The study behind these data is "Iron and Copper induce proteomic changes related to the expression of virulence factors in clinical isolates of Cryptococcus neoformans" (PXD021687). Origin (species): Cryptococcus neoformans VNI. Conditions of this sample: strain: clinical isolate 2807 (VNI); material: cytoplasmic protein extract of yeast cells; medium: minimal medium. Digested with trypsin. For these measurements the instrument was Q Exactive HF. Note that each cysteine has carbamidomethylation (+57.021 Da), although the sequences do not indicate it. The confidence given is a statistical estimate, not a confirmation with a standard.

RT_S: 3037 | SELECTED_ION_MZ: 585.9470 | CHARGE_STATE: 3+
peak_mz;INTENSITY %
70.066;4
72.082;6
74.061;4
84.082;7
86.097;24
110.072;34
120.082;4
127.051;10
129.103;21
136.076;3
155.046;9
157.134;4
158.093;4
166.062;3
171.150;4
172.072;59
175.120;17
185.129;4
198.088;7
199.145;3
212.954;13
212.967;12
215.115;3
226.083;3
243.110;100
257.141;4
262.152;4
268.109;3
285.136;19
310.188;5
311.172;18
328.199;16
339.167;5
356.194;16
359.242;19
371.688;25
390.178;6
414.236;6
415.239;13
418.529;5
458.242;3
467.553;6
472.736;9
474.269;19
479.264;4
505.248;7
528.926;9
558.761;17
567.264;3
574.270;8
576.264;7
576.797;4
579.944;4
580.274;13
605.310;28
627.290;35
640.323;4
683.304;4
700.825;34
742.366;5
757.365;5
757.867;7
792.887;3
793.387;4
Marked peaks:
175.120 y1 +R
359.242 y3 +AI
474.269 y4 +D
605.310 y5 +M
742.366 y6 +H
371.688 y6^2
472.736 y8^2 +TT
558.761 y10^2 +GD
627.290 y11^2 +H
700.825 y12^2 +F
757.365 y13^2 +I
505.248 y13^3
792.887 y14^2 +A
528.926 y14^3
172.072 b2 +GN
243.110 b3 +A
356.194 b4 +I
640.323 b6 +FH
576.264 b11^2
158.093 y1-NH3
155.046 b2-NH3
226.083 b3-NH3
339.167 b4-NH3
567.264 b11-H2O^2
215.115 a3
328.199 a4
579.944 precursor-H2O^3
580.274 precursor-NH3^3
157.134 int(AI-CO)
185.129 int(AI)
257.141 int(FH-CO)
285.136 int(FH)
74.061 Imm-T
86.097 Imm-L/I
110.072 Imm-H
120.082 Imm-F
757.867 y13^2 13C
793.387 y14^2 13C
Candidate peptides:
  GNAIFHGDTTHMDAIR	confident
Theoretical neutral mass: 1754.8159 Da | Explained intensity: 76% | Bond coverage: 11 of 15 | From protein: 2,3-bisphosphoglycerate-independent phosphoglycerate mutase (CNAG_06900, J9VL33) | Protein positions: 43-58 | Precursor neutral mass: 1754.819 Da | Stretches of unproven order: G1-N2, G7-D8, A14-I15